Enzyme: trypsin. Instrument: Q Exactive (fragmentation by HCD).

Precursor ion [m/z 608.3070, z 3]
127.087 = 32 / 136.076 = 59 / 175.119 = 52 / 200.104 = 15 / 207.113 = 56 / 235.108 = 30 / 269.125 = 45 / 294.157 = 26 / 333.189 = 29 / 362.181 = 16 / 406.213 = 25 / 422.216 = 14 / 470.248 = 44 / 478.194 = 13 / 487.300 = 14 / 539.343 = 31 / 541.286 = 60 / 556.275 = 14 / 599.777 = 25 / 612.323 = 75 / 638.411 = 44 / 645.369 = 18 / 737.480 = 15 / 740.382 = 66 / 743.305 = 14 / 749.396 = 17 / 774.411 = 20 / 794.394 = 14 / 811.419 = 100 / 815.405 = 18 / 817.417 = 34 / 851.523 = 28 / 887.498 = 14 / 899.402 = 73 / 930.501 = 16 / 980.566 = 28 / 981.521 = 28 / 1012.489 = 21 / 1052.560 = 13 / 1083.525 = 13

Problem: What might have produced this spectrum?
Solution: VGHQGEYAGIAQAAHSAR
Confidence in the match: 0.99

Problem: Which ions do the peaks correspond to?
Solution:
mz,ion
136.076,immonium Y
175.119,y(1)
200.104,int. AQ
207.113,int. YA-28
235.108,int. YA
294.157,b(3)
333.189,y(3)
362.181,y(7)-17^2
406.213,y(8)^2
422.216,b(4)
470.248,y(4)
478.194,int. QGEY
541.286,y(5)
556.275,y(16)^3
612.323,y(6)
740.382,y(7)
794.394,y(8)-17
811.419,y(8)
899.402,b(9)
981.521,y(10)
1012.489,b(10)
1052.560,y(11)
1083.525,b(11)